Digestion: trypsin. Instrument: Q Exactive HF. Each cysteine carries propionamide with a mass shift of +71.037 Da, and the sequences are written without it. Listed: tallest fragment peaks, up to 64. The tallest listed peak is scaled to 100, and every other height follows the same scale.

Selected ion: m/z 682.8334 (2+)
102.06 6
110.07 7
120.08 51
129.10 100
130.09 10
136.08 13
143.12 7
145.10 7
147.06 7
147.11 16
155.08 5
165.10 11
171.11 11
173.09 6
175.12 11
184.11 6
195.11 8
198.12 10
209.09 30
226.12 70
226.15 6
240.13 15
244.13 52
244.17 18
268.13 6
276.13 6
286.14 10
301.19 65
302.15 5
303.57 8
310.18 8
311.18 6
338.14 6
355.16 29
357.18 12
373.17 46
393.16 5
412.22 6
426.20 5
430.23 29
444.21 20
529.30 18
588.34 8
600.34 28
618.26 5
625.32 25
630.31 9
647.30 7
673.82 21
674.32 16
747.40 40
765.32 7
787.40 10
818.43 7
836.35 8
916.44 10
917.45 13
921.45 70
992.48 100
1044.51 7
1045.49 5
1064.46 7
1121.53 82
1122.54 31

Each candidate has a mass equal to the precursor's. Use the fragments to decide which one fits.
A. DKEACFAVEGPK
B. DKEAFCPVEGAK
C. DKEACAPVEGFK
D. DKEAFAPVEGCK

Selected: A, DKEACFAVEGPK. Matched b and y ions: 18 for A, 10 for B, 10 for C and 9 for D.

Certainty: almost certain
Ions assigned: 102.06 imm(E), 120.08 imm(F), 129.10 y(1)-H2O, 130.09 y(1)-NH3, 143.12 int. AV-CO, 147.11 y(1), 155.08 int. GP, 171.11 int. AV, 226.12 b(2)-H2O, 226.15 y(2)-H2O, 244.13 b(2), 244.17 y(2), 301.19 y(3), 355.16 b(3)-H2O, 357.18 int. AVEG, 373.17 b(3), 393.16 int. ACF, 412.22 y(4)-H2O, 426.20 b(4)-H2O, 430.23 y(4), 444.21 b(4), 529.30 y(5), 600.34 y(6), 618.26 b(5), 625.32 y(11)²⁺, 673.82 precursor-H2O²⁺, 674.32 precursor-NH3²⁺, 747.40 y(7), 765.32 b(6), 836.35 b(7), 921.45 y(8), 992.48 y(9), 1064.46 b(9), 1121.53 y(10)